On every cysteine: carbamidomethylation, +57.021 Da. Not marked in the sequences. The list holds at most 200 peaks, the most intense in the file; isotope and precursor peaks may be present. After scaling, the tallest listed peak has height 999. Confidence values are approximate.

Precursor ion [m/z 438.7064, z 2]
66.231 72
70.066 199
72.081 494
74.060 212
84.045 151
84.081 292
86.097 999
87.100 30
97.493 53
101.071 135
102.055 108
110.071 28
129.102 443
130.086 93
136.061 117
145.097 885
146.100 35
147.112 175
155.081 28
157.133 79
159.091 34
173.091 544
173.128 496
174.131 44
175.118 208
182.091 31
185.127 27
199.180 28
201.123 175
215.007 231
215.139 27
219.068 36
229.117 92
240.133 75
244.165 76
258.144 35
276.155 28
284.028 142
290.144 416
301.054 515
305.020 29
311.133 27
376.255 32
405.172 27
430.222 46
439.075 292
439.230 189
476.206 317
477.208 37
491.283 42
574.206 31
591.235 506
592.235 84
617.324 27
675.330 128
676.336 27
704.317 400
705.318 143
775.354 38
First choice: TALDADDR
Posterior probability: 0.99
Alternative assignments: none found
PTMs: none
Chemical formula: C34H57N11O16
Calculated mass: 875.3985 Da
Precursor error: -0.3 ppm
Bond coverage: 7 of 7
Measured neutral mass: 875.398 Da
Peaks accounted for: 74.06 a1, 86.10 immonium L/I, 87.10 immonium L/I 13C, 145.10 a2, 146.10 a2 13C, 155.08 b2-H2O, 157.13 internal-AL-CO, 173.09 b2, 175.12 y1, 185.13 internal-AL, 201.12 internal-LD-CO, 229.12 internal-LD, 290.14 y2, 405.17 y3, 476.21 y4, 477.21 y4 13C, 574.21 y5-NH3, 591.24 y5, 592.24 y5 13C, 704.32 y6, 705.32 y6 13C, 775.35 y7

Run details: Species listed for the study: Macaca mulatta and Rattus norvegicus. Experimental condition: material: dorsolateral prefrontal cortex; time: 7 years of age; age group: young; extract: heat-stable fraction, total lysate (unenriched). Proteins were cut into peptides with trypsin. Spectrometer: Q Exactive.